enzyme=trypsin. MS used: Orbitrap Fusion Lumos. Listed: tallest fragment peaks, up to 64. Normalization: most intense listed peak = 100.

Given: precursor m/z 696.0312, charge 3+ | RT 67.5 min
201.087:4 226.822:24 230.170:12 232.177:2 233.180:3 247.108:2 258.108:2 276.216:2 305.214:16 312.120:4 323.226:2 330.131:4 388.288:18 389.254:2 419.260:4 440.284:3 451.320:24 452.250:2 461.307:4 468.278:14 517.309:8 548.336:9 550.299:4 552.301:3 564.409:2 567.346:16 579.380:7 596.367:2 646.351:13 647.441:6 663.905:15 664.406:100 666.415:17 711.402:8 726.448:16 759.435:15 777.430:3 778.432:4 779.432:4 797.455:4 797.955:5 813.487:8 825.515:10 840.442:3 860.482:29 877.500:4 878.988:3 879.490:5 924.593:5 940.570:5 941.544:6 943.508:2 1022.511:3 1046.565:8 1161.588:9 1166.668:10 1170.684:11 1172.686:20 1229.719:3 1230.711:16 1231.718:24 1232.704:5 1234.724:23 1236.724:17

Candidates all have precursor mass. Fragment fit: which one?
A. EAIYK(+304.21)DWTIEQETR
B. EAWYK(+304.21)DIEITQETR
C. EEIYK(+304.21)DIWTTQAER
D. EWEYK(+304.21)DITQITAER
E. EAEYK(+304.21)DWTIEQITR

Option E: EAEYK(+304.21)DWTIEQITR. Ion types: b and y; matched: 2 for A, 2 for B, 0 for C, 1 for D and 12 for E.

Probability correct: 99%
Peak annotations: b2 = 201.087, intact tag = 305.214, b3-H2O = 312.120, b3 = 330.131, y3 = 389.254, y4 = 517.309, y5 = 646.351, y6 = 759.435, y10^2 = 797.455, y10^2 13C = 797.955, y7 = 860.482, y11^2 = 878.988, y11^2 13C = 879.490, y12^2 = 943.508, b6-H2O = 1022.511, y8 = 1046.565, y9 = 1161.588